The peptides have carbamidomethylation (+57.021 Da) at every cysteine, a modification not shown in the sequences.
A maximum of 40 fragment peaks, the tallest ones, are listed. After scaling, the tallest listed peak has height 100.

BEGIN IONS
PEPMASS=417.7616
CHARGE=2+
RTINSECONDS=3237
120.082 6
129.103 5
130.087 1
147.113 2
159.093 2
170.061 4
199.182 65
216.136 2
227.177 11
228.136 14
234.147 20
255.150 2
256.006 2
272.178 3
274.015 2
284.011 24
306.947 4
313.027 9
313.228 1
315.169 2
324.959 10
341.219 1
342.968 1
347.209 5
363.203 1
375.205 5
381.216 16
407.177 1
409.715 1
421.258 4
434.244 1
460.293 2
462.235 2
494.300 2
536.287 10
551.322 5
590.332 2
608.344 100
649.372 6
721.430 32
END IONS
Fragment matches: 147.113 is y1 +K, 234.147 is y2 +S, 381.216 is y3 +F, 494.300 is y4 +L, 551.322 is y5 +G, 608.344 is y6 +G, 721.430 is y7 +L, 227.177 is b2 +LL, 341.219 is b4 +GG, 129.103 is y1-H2O, 130.087 is y1-NH3, 216.136 is y2-H2O, 363.203 is y3-H2O, 590.332 is y6-H2O, 199.182 is a2, 313.228 is a4, 228.136 is LGG internal, 375.205 is GGLF internal, 120.082 is F immonium
Assignment: LLGGLFSK
Confidence: 0.99
Alternative assignments: nothing close
Mods: none; Calculated mass: 833.5011 Da; Precursor mass error: +9.0 ppm; Intensity explained: 75%; Precursor neutral mass: 833.509 Da; Order not fixed by the main ion series: none

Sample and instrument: In terms of species, the sample is from Homo sapiens. Tandem mass spectra were obtained by HCD.